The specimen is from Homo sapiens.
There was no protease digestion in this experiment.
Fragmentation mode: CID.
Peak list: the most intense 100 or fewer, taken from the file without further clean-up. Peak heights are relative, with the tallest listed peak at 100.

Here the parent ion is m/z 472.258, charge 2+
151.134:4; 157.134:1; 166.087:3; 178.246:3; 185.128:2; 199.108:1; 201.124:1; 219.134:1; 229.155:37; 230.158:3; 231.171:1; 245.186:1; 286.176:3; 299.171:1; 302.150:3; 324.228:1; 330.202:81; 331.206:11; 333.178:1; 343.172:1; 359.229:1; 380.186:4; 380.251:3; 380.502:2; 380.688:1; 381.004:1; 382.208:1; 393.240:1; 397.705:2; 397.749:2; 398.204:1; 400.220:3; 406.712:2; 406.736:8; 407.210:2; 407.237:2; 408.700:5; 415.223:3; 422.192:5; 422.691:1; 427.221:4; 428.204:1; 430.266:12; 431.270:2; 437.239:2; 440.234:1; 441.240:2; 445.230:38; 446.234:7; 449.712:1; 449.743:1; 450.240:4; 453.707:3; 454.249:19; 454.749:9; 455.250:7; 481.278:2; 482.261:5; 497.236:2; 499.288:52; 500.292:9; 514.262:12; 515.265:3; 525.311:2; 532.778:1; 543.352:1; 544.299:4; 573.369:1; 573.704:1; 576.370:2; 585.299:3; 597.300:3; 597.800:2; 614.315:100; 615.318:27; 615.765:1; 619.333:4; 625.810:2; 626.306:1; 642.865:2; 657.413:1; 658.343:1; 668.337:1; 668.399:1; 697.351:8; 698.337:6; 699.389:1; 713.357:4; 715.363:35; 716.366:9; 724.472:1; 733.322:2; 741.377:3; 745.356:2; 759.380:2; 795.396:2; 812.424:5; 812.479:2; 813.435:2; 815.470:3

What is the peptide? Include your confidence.
ALTNVDTPL - near certain, 99%

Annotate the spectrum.
m/z 229.16: y2
m/z 330.20: y3
m/z 445.23: y4
m/z 544.30: y5
m/z 658.34: y6
m/z 185.13: b2
m/z 286.18: b3
m/z 400.22: b4
m/z 499.29: b5
m/z 614.32: b6
m/z 715.36: b7
m/z 427.22: y4-H2O
m/z 741.38: y7-H2O
m/z 382.21: b4-H2O
m/z 481.28: b5-H2O
m/z 482.26: b5-NH3
m/z 697.35: b7-H2O
m/z 698.34: b7-NH3
m/z 795.40: b8-NH3
m/z 157.13: a2
m/z 199.11: internal-TP
m/z 230.16: y2 13C
m/z 331.21: y3 13C
m/z 446.23: y4 13C
m/z 500.29: b5 13C
m/z 615.32: b6 13C
m/z 716.37: b7 13C

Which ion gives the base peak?
Ion: b6. m/z: 614.315. Corresponds to the first 6 residues (ALTNVD), charge 1+.

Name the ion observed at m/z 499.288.
The annotation at m/z 499.288 is b5, which stands for the first 5 residues (ALTNV), charge 1+.

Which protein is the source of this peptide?
Cell division cycle 5-like protein (CDC5L, Q99459), residues 371 to 379.